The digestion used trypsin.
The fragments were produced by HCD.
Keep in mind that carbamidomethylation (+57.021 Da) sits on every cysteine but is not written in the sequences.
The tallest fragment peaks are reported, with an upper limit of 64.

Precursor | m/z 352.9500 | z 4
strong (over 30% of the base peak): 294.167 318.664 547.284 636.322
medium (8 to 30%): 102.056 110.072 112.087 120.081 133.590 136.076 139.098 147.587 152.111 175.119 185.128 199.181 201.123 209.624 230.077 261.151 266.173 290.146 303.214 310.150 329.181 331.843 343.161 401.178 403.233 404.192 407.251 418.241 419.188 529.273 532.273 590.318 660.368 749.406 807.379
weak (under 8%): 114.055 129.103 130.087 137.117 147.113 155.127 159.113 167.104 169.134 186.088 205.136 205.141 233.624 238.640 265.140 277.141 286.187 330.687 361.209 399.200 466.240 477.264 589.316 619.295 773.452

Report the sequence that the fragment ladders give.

Given a precursor m/z of 352.9500 and a charge of 4+, the neutral mass equals 1407.771 Da.

Reading from the C-terminal end, the y series starts at water plus a proton (19.018):
y1 147.113: +128.095 = K
y2 303.214: +156.101 = R
y3 418.241: +115.027 = D
y4 547.284: +129.043 = E
y5 660.368: +113.084 = L/I
y6 773.452: +113.084 = L/I
Subtracting the last y ion from MH+: 635.33 = an unassigned stretch

b-ion series, N-terminus onward, starting at 1.007 (a proton):
b2 294.167: +293.160 = possibly H + R (order not shown)
b3 407.251: +113.084 = L/I
b5 636.322: +229.071 = possibly D + N (order not shown)
b6 749.406: +113.084 = L/I

Reading, N- to C-terminus: <293.160>L<229.071>LLEDRK (unresolved stretches are given as masses). L = Leu or Ile.

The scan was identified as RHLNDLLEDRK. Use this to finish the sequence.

293.160: RH, 293.160 by calculation
229.071: ND, 229.070 by calculation
Its calculated mass is 1407.758 Da, and the precursor gives 1407.771.

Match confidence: fairly high
Matched peaks: {"immonium E": 102.056, "immonium H": 110.072, "immonium R-NH3": 112.087, "y1-H2O": 129.103, "y1-NH3": 130.087, "y1": 147.113, "b2(2+)": 147.587, "y2(2+)": 152.111, "y3(2+)": 209.624, "internal-ND": 230.077, "b4(2+)": 261.151, "y4-H2O(2+)": 265.140, "a2": 266.173, "b2-NH3": 277.141, "y2-NH3": 286.187, "b2": 294.167, "y2": 303.214, "b5-NH3(2+)": 310.150, "b5(2+)": 318.664, "y5(2+)": 330.687, "internal-LND": 343.161, "internal-EDR": 401.178, "b3": 407.251, "y3": 418.241, "y4-H2O": 529.273, "y4": 547.284, "b5-NH3": 619.295, "b5": 636.322, "y5": 660.368, "b6": 749.406, "y6": 773.452}